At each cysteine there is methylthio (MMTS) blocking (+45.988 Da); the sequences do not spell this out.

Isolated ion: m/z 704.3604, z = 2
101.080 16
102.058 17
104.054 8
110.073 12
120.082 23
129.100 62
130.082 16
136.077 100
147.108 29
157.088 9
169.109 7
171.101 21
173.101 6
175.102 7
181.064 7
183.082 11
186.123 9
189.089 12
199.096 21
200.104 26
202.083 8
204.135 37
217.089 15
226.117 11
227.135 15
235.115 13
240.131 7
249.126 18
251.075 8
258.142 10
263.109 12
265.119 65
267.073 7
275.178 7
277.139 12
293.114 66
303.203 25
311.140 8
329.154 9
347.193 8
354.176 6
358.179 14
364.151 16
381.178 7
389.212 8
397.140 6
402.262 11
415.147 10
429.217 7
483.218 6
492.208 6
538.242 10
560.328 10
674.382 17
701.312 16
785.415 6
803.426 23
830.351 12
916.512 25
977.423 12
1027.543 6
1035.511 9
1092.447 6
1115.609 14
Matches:
1. YEAQLENGTVVGK (99%)
Elemental formula: C61H98N16O22; Theoretical neutral mass: 1406.7042 Da; Error: +1.5 ppm; Intensity explained: 40%; Stretches of unproven order: Y1-E2, N7-V10, G12-K13
Annotated peaks:
y(2)	204.135
y(3)	303.203
y(7)	674.382
y(8)	803.426
y(9)	916.512
y(11)	1115.609
b(2)	293.114
b(3)	364.151
b(4)	492.208
y(2)-H2O	186.123
y(8)-H2O	785.415
y(10)-NH3	1027.543
a(2)	265.119
Y immonium	136.077

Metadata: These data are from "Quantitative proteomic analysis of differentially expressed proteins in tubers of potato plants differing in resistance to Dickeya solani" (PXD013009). The sample originates from Solanum tuberosum. Experimental condition: material: tuber tissue. Cleavage enzyme: trypsin. For these measurements the instrument was Q Exactive.